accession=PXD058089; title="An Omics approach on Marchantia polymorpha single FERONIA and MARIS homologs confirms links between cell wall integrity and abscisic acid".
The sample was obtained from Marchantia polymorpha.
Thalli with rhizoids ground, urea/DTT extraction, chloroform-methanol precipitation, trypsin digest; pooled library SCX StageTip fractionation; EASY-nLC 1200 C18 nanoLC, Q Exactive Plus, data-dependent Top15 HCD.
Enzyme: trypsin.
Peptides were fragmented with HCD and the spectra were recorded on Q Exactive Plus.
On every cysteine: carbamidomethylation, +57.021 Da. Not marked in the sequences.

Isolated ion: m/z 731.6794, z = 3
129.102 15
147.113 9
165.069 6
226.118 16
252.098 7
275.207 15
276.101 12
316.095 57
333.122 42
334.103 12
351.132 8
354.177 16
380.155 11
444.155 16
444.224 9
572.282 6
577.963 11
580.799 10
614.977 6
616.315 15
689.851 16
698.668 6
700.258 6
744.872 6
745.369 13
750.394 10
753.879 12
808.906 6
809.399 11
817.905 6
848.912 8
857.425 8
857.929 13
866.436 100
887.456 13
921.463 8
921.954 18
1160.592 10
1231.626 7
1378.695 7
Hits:
1. EGM(ox)QPQQFASSVHSSATEKK - confident, 99%
Modifications: oxidation on M3
Chemical formula: C91H145N27O34S
Calculated monoisotopic mass: 2192.0168 Da
Precursor mass error: -0.2 ppm
Explained intensity: 87%
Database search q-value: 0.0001
Protein match: Importin subunit alpha (AXG93_154s1720, A0A176VIB3)
Residues: 51-70
Observed mass: 2192.016 Da
Order taken from the database: E1-M3, S10-V12, S14-E18
Peak assignments: 147.113 is y1; 275.207 is y2; 750.394 is y7; 887.456 is y8; 1160.592 is y11; 580.799 is y11^2+; 1231.626 is y12; 616.315 is y12^2+; 1378.695 is y13; 689.851 is y13^2+; 753.879 is y14^2+; 817.905 is y15^2+; 866.436 is y16^2+; 334.103 is b3; 129.102 is y1-H2O; 572.282 is y11-NH3^2+; 744.872 is y14-H2O^2+; 745.369 is y14-NH3^2+; 808.906 is y15-H2O^2+; 809.399 is y15-NH3^2+; 857.425 is y16-H2O^2+; 857.929 is y16-NH3^2+; 921.463 is y17-H2O^2+; 921.954 is y17-NH3^2+; 316.095 is b3-H2O; 444.155 is b4-H2O; 226.118 is QP internal; 276.101 is M(ox)Q internal; 333.122 is GM(ox)Q internal; 354.177 is QPQ internal